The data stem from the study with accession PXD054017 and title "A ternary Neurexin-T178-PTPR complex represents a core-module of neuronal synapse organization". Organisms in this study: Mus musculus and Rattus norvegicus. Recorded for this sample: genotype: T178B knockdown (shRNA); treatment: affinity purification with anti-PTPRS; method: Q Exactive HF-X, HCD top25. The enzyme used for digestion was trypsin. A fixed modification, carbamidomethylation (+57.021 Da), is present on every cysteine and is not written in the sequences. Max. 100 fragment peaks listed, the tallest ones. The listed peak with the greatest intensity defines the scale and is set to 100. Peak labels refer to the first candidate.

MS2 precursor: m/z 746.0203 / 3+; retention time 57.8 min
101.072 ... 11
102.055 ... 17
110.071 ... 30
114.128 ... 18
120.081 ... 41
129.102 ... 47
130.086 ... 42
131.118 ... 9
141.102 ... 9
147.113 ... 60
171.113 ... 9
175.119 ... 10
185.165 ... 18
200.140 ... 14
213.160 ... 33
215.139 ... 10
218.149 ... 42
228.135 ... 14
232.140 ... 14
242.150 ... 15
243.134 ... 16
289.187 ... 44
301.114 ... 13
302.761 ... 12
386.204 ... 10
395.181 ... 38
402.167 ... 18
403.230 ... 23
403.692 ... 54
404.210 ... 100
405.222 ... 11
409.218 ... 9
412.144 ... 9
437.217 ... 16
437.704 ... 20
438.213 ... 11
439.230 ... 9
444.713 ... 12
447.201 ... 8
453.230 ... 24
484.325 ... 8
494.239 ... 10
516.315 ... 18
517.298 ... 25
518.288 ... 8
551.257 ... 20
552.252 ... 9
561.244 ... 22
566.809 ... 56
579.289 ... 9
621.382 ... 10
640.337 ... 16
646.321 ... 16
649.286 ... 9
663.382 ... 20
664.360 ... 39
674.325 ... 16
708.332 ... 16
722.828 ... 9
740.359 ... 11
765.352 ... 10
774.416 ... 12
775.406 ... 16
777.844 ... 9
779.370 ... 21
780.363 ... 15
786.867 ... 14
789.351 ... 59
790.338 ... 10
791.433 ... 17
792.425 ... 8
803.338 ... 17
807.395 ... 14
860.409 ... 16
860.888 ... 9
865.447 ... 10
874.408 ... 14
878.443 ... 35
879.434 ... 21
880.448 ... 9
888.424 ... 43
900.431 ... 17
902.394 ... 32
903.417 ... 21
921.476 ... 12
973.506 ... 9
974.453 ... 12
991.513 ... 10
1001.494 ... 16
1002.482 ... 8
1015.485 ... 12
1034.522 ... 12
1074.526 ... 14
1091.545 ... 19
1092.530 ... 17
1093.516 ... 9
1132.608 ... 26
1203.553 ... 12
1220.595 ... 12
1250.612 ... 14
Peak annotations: immonium Q = 101.072; immonium E = 102.055; immonium H = 110.071; immonium F = 120.081; y1-H2O = 129.102; y1-NH3 = 130.086; y1 = 147.113; b2 = 171.113; y2-H2O = 200.140; y2 = 218.149; internal-GNE = 301.114; a4 = 409.218; b4 = 437.217; b8++ = 439.230; internal-EHNI = 494.239; y5 = 518.288; b5 = 551.257; b12-NH3++ = 649.286; y19+++ = 708.332; y7-H2O = 775.406; b14-NH3++ = 777.844; y14++ = 786.867; y16++ = 900.431; b9-NH3 = 973.506; y10 = 1093.516
Best candidate: LGEHNINVLEGNEQFVNSAK and an aluminium ion in place of three protons (+23.958 Da), position not fixed by the fragments
ID confidence: low, 40%
Other contenders: none
Precursor neutral mass: 2235.039 Da